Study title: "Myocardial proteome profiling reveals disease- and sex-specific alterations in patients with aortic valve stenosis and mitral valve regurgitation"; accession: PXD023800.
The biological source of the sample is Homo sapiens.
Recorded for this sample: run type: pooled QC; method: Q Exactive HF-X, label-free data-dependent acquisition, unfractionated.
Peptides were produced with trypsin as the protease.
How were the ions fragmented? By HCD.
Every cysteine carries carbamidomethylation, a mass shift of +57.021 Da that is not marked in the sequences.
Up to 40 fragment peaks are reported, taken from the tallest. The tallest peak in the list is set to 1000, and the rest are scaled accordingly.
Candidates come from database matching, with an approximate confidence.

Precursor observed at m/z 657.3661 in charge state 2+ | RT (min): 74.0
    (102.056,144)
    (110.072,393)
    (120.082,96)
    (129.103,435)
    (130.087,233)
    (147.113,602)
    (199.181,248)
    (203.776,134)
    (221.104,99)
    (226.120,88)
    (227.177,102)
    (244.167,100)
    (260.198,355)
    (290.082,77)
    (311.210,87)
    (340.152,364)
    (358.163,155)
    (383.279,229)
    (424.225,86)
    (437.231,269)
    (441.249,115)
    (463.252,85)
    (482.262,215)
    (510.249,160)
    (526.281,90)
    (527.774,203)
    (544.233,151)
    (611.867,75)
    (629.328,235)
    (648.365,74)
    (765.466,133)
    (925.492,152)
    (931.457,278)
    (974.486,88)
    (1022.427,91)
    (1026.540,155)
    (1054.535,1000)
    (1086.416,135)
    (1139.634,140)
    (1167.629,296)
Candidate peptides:
- LLRPSPTCEIK - 99%
Formula: C57H100N16O17S; Precursor error: +0.3 ppm; Taxon: Homo sapiens; Precursor neutral mass: 1312.718 Da; Order not fixed by the main ion series: P4-T7
What each peak is: imm(E) 102.06; y1-H2O 129.10; y1-NH3 130.09; y1 147.11; a2 199.18; b2 227.18; y2 260.20; int. CE 290.08; b3 383.28; b8++ 463.25; b9++ 527.77; p-H2O++ 648.37; b7 765.47; b8 925.49; y8 931.46; a9 1026.54; b9 1054.54; a10 1139.63; b10 1167.63